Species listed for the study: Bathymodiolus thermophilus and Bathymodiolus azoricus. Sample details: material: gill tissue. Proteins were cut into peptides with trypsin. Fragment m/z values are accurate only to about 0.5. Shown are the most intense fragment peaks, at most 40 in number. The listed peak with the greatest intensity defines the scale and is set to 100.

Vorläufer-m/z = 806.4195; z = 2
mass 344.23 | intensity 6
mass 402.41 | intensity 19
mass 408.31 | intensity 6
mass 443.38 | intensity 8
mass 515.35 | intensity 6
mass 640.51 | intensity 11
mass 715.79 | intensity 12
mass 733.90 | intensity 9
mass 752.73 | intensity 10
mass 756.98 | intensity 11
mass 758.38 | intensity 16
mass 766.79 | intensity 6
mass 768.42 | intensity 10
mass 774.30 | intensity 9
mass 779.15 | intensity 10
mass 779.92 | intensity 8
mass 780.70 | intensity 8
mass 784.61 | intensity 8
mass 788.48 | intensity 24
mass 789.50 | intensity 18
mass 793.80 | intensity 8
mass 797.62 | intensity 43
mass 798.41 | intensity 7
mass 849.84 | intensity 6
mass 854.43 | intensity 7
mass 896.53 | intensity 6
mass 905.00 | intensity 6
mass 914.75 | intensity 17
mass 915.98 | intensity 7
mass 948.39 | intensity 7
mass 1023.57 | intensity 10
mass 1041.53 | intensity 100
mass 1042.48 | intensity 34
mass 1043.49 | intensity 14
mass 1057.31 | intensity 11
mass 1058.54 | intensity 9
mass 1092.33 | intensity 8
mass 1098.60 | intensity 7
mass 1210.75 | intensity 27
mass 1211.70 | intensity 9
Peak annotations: a4 344.23, y4 402.41, b5 443.38, y5 515.35, a7 or y14-H2O^2 640.51, y16^2 756.98, y8 758.38, prec-H2O^2 797.62, b9 854.43, y11-H2O 1023.57, y11 1041.53, y11 iso1 1042.48, b13 1210.75, b13 iso1 1211.70
Suggested sequence: VSQGAKPGEGGELPGTK
Confidence: high, 90%
Chemical formula: C68H114N20O25
Theoretical neutral mass: 1610.8264 Da
Mass error: -1.2 ppm
Matched intensity: 55%
Bond coverage: 6 of 16
Measured neutral mass: 1610.824 Da